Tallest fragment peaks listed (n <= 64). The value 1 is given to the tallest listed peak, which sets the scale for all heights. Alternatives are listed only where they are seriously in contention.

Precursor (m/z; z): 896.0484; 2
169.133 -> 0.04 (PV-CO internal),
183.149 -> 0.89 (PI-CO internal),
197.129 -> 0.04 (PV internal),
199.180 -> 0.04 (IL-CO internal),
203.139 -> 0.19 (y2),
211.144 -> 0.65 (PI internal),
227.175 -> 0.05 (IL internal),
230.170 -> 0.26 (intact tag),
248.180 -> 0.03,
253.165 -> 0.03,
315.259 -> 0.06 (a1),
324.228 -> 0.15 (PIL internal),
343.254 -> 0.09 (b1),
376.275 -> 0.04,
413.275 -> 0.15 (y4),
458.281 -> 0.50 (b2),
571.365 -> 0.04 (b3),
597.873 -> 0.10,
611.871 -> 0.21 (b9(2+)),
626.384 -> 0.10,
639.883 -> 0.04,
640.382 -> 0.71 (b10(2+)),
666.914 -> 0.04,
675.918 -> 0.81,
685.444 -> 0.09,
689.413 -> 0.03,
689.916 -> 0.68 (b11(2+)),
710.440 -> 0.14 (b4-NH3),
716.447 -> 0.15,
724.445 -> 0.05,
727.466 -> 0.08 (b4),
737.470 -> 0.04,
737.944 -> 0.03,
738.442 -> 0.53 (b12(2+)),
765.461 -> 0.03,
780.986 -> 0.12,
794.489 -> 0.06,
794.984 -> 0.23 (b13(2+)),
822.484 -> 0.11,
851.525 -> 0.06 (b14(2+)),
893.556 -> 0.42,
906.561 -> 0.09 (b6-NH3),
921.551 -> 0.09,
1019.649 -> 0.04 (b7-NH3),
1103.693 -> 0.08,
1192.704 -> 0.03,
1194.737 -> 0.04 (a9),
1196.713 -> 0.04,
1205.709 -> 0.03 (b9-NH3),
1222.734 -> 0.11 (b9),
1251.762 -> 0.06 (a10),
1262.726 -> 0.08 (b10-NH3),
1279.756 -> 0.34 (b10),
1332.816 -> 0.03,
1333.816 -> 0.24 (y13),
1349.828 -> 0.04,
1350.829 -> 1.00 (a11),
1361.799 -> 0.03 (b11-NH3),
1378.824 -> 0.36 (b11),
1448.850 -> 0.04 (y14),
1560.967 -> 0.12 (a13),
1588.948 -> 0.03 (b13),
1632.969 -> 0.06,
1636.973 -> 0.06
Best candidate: [TMT6plex]-IDLRPVLGEGVPILA (0.99)
PTMs: a TMT 6/10/11-plex tag on the N-terminus | Molecular formula: C80[13C]4H144N19[15N]O22 | Monoisotopic mass: 1790.0869 Da | Backbone bonds with an ion: 10 of 14 | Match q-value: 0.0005 | Organism: Homo sapiens | Measured neutral mass: 1790.082 Da | Specificity: one end was not made by the enzyme | Order taken from the database: P5-E9

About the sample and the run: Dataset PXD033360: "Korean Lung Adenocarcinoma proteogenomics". Taxon: Homo sapiens. Conditions of this sample: material: lung tissue; clinical group: never-smoker lung adenocarcinoma without EGFR or ALK alteration; extract: tryptic peptides, high-pH reversed-phase fraction, global proteome; fraction: 20. For digestion, trypsin was used. Fragmentation: HCD; instrument: Q Exactive.